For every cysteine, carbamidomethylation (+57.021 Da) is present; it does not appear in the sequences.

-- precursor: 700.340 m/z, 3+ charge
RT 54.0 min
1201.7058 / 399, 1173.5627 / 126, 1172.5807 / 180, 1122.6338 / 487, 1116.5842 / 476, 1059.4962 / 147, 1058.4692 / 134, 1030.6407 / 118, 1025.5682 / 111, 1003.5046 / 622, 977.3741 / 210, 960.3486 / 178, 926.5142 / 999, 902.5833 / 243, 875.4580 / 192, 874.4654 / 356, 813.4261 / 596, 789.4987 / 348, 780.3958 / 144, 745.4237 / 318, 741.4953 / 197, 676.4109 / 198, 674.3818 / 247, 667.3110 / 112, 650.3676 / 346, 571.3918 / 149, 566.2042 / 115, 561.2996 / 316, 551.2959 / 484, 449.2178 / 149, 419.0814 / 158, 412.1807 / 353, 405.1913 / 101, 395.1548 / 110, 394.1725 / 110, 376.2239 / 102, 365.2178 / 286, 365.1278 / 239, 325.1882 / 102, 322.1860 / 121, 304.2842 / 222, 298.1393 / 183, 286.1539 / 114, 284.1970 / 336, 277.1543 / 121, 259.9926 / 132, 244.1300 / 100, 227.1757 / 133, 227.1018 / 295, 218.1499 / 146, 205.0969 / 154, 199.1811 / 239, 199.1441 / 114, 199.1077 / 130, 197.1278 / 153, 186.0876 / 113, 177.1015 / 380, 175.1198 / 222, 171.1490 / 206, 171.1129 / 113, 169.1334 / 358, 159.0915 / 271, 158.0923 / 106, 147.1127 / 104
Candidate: GFCSNPEANPVLYVWFAK
Estimated confidence: 99%
Alternatives: none
Formula: C99H139N23O26S
Calculated monoisotopic mass: 2097.9982 Da
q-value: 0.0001
Source protein: Splicing factor U2AF family SnRNP auxilary factor large subunit, RRM domain-containing protein (TGGT1_319850, S7UK80)
Order not fixed by the main ion series: G1-F2, S4-N5, P6-N9, P10-V11
Fragment assignments: 926.5142 [y7]; 813.4261 [y6]; 1122.6338 [y9]; 551.2959 [y4]; 177.1015 [a2]; 412.1807 [internal-NPEA]; 650.3676 [y5]; 365.2178 [y3]; 159.0915 [imm. W]; 365.1278 [b3]; 977.3741 [b9]; 298.1393 [internal-PEA]; 960.3486 [b9-NH3]; 205.0969 [b2]; 449.2178 [internal-YVW]; 218.1499 [y2]; 566.2042 [b5]; 147.1127 [y1]; 376.2239 [internal-VLY]; 405.1913 [internal-WFA]
Another precursor seems to contribute: LGIIEEAISELGR (2+), giving 171.1129 [b2]; 175.1198 [y1]; 284.1970 [b3]; 561.2996 [y5]; 674.3818 [y6]; 745.4237 [y7]; 874.4654 [y8]; 1003.5046 [y9]; 1116.5842 [y10]

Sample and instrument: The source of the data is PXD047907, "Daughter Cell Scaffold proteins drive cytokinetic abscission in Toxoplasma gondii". This one is from Toxoplasma gondii GT1. Experimental condition: material: tachyzoites. The peptides result from digestion with trypsin. Note that the instrument was Q Exactive.